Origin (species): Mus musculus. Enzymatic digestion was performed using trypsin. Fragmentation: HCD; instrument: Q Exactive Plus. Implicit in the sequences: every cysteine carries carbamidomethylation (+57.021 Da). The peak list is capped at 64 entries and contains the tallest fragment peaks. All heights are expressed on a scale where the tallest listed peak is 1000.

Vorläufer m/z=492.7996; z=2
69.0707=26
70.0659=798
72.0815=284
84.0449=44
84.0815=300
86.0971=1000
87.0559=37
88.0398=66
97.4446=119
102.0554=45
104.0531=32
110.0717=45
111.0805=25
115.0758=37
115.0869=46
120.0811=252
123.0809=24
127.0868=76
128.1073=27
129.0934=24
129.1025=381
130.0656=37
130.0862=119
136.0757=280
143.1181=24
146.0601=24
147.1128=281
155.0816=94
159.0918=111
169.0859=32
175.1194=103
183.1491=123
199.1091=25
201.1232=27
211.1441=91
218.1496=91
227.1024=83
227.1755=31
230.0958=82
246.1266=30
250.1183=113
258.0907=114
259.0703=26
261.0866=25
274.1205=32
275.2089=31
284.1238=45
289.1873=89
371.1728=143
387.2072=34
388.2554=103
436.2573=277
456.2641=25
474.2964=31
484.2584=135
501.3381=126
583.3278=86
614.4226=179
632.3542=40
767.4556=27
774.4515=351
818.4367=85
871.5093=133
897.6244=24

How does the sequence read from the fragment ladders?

Given a precursor m/z of 492.7996 and a charge of 2+, the neutral mass equals 983.585 Da.

Reading the y ions from the C-terminus, with water plus a proton (19.018) as the start:
y1 147.1128: +128.0950 = K
y2 218.1496: +71.0368 = A
y3 289.1873: +71.0377 = A
y4 388.2554: +99.0681 = V
y5 501.3381: +113.0827 = L/I
y6 614.4226: +113.0845 = L/I
y7 774.4515: +160.0289 = C(+57.02)
y8 871.5093: +97.0578 = P
Gap from the last y ion to MH+: 113.08 = L/I

b series, reading in from the N-terminus, initial value a proton (1.007):
b2 211.1441: +210.1368 = possibly L/I + P (order not shown)
b3 371.1728: +160.0287 = C(+57.02)
b4 484.2584: +113.0856 = L/I
b? 767.4556: +283.1972 = residues left unassigned
Mass difference, last b ion to MH+ minus H2O: 199.13 = possibly A + K (order not shown)

The spectrum is assigned to IPCLIVAAK, calculated mass 983.584 Da. These steps cannot tell L from I.

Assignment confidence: near certain, 99%
Labelled peaks: 70.0659 imm. P, 72.0815 imm. V, 84.0815 imm. K-NH3, 86.0971 imm. L/I, 129.1025 y1-H2O, 130.0862 y1-NH3, 147.1128 y1, 183.1491 a2, 201.1232 y2-NH3, 211.1441 b2, 218.1496 y2, 227.1755 int(LI), 230.0958 int(PC-CO), 246.1266 int(CL-CO), 258.0907 int(PC), 274.1205 int(CL), 289.1873 y3, 371.1728 b3, 387.2072 int(CLI), 388.2554 y4, 436.2573 y8++, 456.2641 a4, 484.2584 b4, 501.3381 y5, 583.3278 int(PCLIV), 614.4226 y6, 767.4556 b7, 774.4515 y7, 871.5093 y8